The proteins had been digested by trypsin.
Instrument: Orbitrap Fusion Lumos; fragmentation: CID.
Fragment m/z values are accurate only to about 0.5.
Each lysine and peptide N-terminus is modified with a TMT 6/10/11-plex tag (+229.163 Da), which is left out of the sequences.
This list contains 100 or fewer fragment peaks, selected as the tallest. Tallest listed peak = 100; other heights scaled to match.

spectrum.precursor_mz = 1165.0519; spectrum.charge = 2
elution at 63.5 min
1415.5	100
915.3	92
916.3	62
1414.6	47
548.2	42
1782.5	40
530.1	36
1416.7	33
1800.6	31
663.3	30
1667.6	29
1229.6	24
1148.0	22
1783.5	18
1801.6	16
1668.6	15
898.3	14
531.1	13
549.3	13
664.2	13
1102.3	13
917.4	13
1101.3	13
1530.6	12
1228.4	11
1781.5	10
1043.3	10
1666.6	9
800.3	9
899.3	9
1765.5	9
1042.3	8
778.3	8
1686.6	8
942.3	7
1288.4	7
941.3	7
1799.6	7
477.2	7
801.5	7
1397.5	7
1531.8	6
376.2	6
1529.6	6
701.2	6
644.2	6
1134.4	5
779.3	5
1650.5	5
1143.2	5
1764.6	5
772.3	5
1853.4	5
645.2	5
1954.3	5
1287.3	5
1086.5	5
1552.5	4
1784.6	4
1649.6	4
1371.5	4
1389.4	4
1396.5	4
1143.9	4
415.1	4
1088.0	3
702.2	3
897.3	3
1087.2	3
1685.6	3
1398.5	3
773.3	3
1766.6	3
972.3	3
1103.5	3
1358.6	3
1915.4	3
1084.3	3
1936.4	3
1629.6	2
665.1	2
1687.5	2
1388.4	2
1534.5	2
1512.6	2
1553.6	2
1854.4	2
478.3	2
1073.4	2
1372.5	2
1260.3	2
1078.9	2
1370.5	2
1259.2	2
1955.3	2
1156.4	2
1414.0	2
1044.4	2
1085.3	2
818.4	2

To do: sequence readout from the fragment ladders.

A neutral mass of 2328.089 Da follows from the precursor at m/z 1165.0519 with charge 2+.

The y ions, taken from the C-terminus, build up from water plus a proton (19.018):
y1 376.2: +357.2 = K(+229.16)
y2 477.2: +101.0 = T
y3 548.2: +71.0 = A
y4 663.3: +115.1 = D
y5 778.3: +115.0 = D
y6 941.3: +163.0 = Y
y7 1042.3: +101.0 = T
y8 1228.4: +186.1 = W
y ion 1414.6: +186.2 = a gap that may be W, or A + D, or E + G, or S + V (this step gives no order)
y ion 1529.6: +115.0 = D
y ion 1685.6: +156.0 = a gap that may be R, or G + V (this step gives no order)
Spacing between the final y ion and MH+: 643.5 = a gap that may be G + K(+229.16), after taking off the terminal +229.16 (this step gives no order)

The b ladder begins at 1.007 (a proton) and is read from the N-terminus:
b2 415.1: +414.1 = a gap that may be A + N, or G + Q, after taking off the terminal +229.16 (this step gives no order)
b3 530.1: +115.0 = D
b4 644.2: +114.1 = N
b5 701.2: +57.0 = G
b6 800.3: +99.1 = V
b7 915.3: +115.0 = D
b8 972.3: +57.0 = G
b9 1101.3: +129.0 = E
b10 1287.3: +186.0 = W
b11 1388.4: +101.1 = T
b13 1666.6: +278.2 = a gap that may be D + Y, or F + M, or M + M(+15.99) (this step gives no order)
b14 1781.5: +114.9 = D
MH+ less water exceeds the last b ion by 529.6, corresponding to a gap that this step does not resolve

Combined: [gap 414.1]DNGVDGEWTYDDATK. These steps give only the mass of each gap.

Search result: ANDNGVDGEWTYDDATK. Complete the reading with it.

Gap 414.1 -> [+229.1629]-AN (414.243)
The whole peptide comes to 2328.091 Da, against 2328.089 measured.

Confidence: near certain, 99%
Identified fragments: y1 (376.2), b2 (415.1), y2 (477.2), y2 iso1 (478.3), b3 (530.1), b3 iso1 (531.1), y3 (548.2), y3 iso1 (549.3), b4 (644.2), y4 (663.3), y4 iso1 (664.2), b5 (701.2), b5 iso1 (702.2), a6 (772.3), y5 (778.3), b6 (800.3), b7-18 (897.3), b7-17 (898.3), b7-17 iso1 (899.3), b7 (915.3), b7 iso1 (916.3), y6 (941.3), b8 (972.3), y7 (1042.3), a9 (1073.4), b9-17 (1084.3), b9-17 iso1 (1085.3), b9 (1101.3), y8 (1228.4), b10 (1287.3), b11-18 (1370.5), b11-17 (1371.5), b11-17 iso1 (1372.5), b11 (1388.4), y10-18 (1396.5), y10-17 (1397.5), y10-17 iso1 (1398.5), y10 (1414.6), y11-17 (1512.6), y11 (1529.6), b12-17 (1534.5), b13-17 (1649.6), b13-17 iso1 (1650.5), b13 (1666.6), y13-18 (1667.6), y13-18 iso1 (1668.6), y13 (1685.6), b14-17 (1764.6), b14 (1781.5)